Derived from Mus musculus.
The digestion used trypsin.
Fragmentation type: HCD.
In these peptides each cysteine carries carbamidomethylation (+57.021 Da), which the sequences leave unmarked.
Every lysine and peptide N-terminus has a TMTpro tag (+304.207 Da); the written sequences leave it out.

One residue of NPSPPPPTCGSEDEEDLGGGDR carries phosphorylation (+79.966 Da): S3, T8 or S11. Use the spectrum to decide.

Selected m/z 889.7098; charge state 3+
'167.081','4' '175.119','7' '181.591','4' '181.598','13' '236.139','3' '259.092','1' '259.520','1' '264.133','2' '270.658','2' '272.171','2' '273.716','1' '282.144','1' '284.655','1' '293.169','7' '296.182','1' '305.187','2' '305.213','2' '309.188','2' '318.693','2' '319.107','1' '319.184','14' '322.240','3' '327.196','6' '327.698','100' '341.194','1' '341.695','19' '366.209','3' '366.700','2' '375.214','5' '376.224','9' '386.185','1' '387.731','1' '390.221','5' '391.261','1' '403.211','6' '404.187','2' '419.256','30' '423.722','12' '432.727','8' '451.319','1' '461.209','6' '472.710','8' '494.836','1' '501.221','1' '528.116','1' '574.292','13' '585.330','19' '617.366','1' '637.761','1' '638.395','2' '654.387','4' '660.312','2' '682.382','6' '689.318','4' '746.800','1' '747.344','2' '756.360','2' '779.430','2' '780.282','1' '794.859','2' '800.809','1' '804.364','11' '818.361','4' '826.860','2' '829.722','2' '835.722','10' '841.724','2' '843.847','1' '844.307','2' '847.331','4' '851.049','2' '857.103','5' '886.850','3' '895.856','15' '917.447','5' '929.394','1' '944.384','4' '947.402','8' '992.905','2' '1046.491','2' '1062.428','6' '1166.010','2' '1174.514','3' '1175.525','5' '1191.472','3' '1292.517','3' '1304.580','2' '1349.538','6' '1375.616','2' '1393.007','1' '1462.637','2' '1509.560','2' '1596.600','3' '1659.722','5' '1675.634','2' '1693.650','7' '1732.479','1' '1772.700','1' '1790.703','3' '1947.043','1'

The modification is located at S3, i.e. NPS[Phospho]PPPPTCGSEDEEDLGGGDR. ion(s): y17^2 at 895.856, y18^2 at 944.384 and y16 at 1693.650 | fits: S3 | does not fit: T8. Compatible with y17^2 at 895.856, y18^2 at 944.384 and y16 at 1693.650: S3. Not compatible: S11.

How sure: confident, 99%
Assignments: [(419.26, "b1"), (585.33, "b3-98"), (895.86, "y17^2"), (574.29, "y6"), (947.40, "y9"), (1693.65, "y16"), (175.12, "y1"), (461.21, "y5"), (682.38, "b4-98"), (1062.43, "y10"), (944.38, "y18^2"), (689.32, "y7"), (818.36, "y8"), (847.33, "y16^2"), (1596.60, "y15"), (1790.70, "y17"), (1191.47, "y11"), (886.85, "y17-18^2"), (404.19, "y4"), (305.21, "whole tag"), (1675.63, "y16-18"), (992.91, "y19^2"), (779.43, "b5-98"), (1772.70, "y17-18"), (391.26, "a1"), (929.39, "y9-18"), (319.11, "TCG internal")]